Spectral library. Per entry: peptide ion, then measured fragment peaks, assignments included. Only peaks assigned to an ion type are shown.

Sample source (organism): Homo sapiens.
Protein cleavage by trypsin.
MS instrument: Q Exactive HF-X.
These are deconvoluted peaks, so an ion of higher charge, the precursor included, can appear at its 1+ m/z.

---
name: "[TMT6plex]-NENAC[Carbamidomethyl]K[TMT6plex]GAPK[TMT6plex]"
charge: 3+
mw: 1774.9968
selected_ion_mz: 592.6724
mz: [230.171, 344.214, 376.276, 445.262, 473.257, 473.329, 544.367, 587.300, 601.389, 658.338, 818.366, 958.648, 1118.677, 1147.632, 1175.629, 1189.715, 1232.648, 1275.690, 1303.686, 1303.760, 1432.802, 1776.007]
intensity: [49.2, 6.1, 3.6, 3.3, 6.0, 26.5, 2.2, 3.8, 8.4, 3.7, 2.4, 2.5, 4.2, 3.6, 4.6, 3.0, 8.1, 13.4, 10.5, 3.1, 3.5, 100.0]
assignment: ["intact tag", "b1", "y1", "a2", "b2", "y2", "y3", "b3", "y4", "b4", "b5", "y5", "y6", "a6", "b6", "y7", "b7", "a8", "b8", "y8", "y9", "parent"]
Match confidence: 0.99

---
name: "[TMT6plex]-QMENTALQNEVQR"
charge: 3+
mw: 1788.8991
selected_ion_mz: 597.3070
mz: [101.071, 102.055, 104.053, 112.087, 158.093, 175.119, 198.088, 216.099, 226.083, 228.135, 230.171, 242.151, 243.110, 244.094, 286.152, 303.178, 330.235, 358.230, 372.152, 402.247, 461.275, 489.270, 531.290, 590.319, 618.314, 628.306, 645.333, 732.357, 755.381, 756.365, 773.392, 805.410, 815.395, 833.405, 876.447, 886.479, 904.442, 957.513]
intensity: [17.9, 26.0, 11.6, 7.7, 9.4, 60.3, 23.4, 9.9, 17.1, 6.5, 100.0, 10.8, 6.7, 16.2, 24.4, 20.2, 8.9, 58.2, 8.5, 29.4, 7.5, 54.3, 14.4, 12.3, 71.4, 7.6, 50.1, 61.5, 17.5, 25.3, 46.5, 14.9, 87.7, 55.4, 9.2, 41.3, 26.0, 9.9]
assignment: ["Imm-Q", "Imm-E", "Imm-M", "Imm-R-NH3", "y1-NH3", "y1", "internal NT-H2O", "internal NT", "internal EN-H2O", "internal VQ", "intact tag", "internal LQ", "internal QN", "internal EN", "y2-NH3", "y2", "a1", "b1", "internal QNE", "y3", "a2", "b2", "y4", "a3", "b3", "y5-NH3", "y5", "b4", "y6-H2O", "y6-NH3", "y6", "a5", "b5-H2O", "b5", "a6", "y7", "b6", "y8"]
Match confidence: 0.99

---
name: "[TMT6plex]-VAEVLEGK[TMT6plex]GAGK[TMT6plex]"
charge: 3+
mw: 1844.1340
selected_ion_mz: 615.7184
mz: [102.055, 230.171, 300.156, 301.244, 329.240, 376.277, 400.277, 433.298, 472.309, 504.336, 529.320, 561.357, 628.388, 741.473, 870.515, 975.638, 1104.681, 1316.834, 1445.875, 1516.914]
intensity: [3.5, 100.0, 2.9, 14.2, 17.6, 10.1, 11.9, 5.6, 80.2, 3.7, 17.2, 10.6, 9.2, 4.7, 4.1, 15.2, 5.7, 5.4, 3.0, 10.8]
assignment: ["Imm-E", "intact tag", "internal AEV", "a1", "b1", "y1", "b2", "y2", "internal GK[TMT6plex]G", "y3", "b3", "y4", "b4", "b5", "b6", "y6", "y7", "y9", "y10", "y11"]
Match confidence: 0.99